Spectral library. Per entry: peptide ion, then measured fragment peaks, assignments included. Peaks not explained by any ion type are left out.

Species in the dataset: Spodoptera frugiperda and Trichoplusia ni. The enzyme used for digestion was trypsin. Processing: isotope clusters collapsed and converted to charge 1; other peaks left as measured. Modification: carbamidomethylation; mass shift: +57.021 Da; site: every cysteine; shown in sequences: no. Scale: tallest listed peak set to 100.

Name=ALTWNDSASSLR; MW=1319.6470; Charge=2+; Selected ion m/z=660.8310
157.134:29.9 <a2+>
159.092:23.6 <Imm-W>
175.119:16.9 <y1+>
185.128:30.6 <b2+>
201.123:6.2 <internal SL>
260.140:10.3 <internal TW-CO>
286.176:8.5 <b3+>
288.135:9.1 <internal TW>
533.309:6.6 <y5+>
620.337:21.0 <y6+>
735.368:28.3 <y7+>
832.383:7.7 <y8-NH3+>
849.405:100.0 <y8+>
1035.485:59.8 <y9+>
1136.535:26.5 <y10+>
Estimated probability: 99%

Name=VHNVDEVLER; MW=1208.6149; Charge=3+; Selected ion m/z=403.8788
175.120:50.0 <y1+>
237.135:33.2 <b2+>
252.109:4.7 <internal HN>
304.161:33.0 <y2+>
351.176:37.1 <b3+>
417.246:100.0 <y3+>
450.248:14.4 <b4+>
516.315:19.2 <y4+>
548.250:6.0 <b5-NH3+>
565.275:27.1 <b5+>
645.362:6.4 <y5+>
694.320:28.9 <b6+>
Estimated probability: 99%

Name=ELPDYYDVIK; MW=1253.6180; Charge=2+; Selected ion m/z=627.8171
129.103:2.1 <y1-H2O+>
130.086:2.6 <y1-NH3+>
136.076:1.3 <Imm-Y>
147.113:7.1 <y1+>
185.093:5.1 <internal PD-CO>
213.087:13.5 <internal PD>
215.139:37.4 <a2+>
225.124:2.8 <b2-H2O+>
243.134:5.5 <b2+>
260.196:4.5 <y2+>
279.097:1.7 <internal DY>
359.266:4.6 <y3+>
376.152:5.5 <internal PDY>
378.167:1.6 <internal YDV>
442.161:2.7 <internal DYY>
474.293:4.1 <y4+>
497.748:2.1 <y8-H2O++>
539.212:2.1 <internal PDYY>
541.230:1.5 <internal YYDV>
557.189:3.4 <internal DYYD>
637.355:8.9 <y5+>
654.240:17.1 <internal PDYYD>
753.311:11.9 <internal PDYYDV>
800.420:25.1 <y6+>
915.447:35.2 <y7+>
1012.500:100.0 <y8+>
Estimated probability: 99%

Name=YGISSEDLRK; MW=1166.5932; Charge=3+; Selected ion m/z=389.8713
129.102:33.2 <y1-H2O+>
130.087:31.7 <y1-NH3+>
136.076:100.0 <Imm-Y>
147.113:54.2 <y1+>
221.092:4.0 <b2+>
258.145:15.1 <internal GIS>
374.202:8.8 <y6++>
409.209:6.5 <y7-NH3++>
416.299:30.0 <y3+>
531.327:13.3 <y4+>
660.366:12.4 <y5+>
747.403:22.3 <y6+>
834.433:96.3 <y7+>
1004.540:32.2 <y9+>
Estimated probability: 99%